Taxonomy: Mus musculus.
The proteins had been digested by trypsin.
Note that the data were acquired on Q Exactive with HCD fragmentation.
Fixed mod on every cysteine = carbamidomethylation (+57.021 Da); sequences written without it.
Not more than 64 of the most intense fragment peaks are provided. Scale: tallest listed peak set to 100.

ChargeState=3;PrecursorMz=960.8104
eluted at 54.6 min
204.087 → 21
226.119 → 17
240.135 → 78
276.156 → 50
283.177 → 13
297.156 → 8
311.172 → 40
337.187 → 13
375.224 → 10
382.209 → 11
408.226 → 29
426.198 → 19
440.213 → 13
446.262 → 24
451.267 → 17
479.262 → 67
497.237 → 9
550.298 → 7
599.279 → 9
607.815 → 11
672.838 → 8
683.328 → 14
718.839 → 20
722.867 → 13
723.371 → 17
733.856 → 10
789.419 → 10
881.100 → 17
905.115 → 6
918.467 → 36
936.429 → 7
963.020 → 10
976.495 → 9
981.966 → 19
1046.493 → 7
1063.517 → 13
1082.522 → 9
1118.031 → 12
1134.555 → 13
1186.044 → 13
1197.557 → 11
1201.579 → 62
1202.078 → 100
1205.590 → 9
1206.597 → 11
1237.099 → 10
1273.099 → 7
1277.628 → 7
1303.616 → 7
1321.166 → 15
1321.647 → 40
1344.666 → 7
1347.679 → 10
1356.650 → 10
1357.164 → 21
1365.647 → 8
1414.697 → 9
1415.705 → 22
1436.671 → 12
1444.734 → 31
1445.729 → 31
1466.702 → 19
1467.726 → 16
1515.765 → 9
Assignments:
276.156 y2
375.224 y3
446.262 y4
976.495 y9
1063.517 y10
1134.555 y11
1205.590 y12
1347.679 y14
1444.734 y15
722.867 y15^2
1515.765 y16
981.966 y20^2
1046.493 y21^2
1201.579 y25^2
1237.099 y26^2
1321.166 y28^2
881.100 y28^3
1356.650 y29^2
240.135 b3
337.187 b4
408.226 b5
479.262 b6
789.419 b10
918.467 b11
1365.647 b15
1436.671 b16
451.267 a6
226.119 internal-PQ
297.156 internal-PQA
311.172 internal-APAA
382.209 internal-PAAAA
426.198 internal-AEPQ
440.213 internal-PAAAE
723.371 y15^2+i
1202.078 y25^2+i
1206.597 y12+i
1357.164 y29^2+i
1445.729 y15+i
Possible sequences: {"APAPAAPAAAEPQAEAPAAAASSEQSVAVKE + a sodium ion in place of a proton (+21.982 Da) (site open)": "90%"}
Measured neutral mass: 2879.409 Da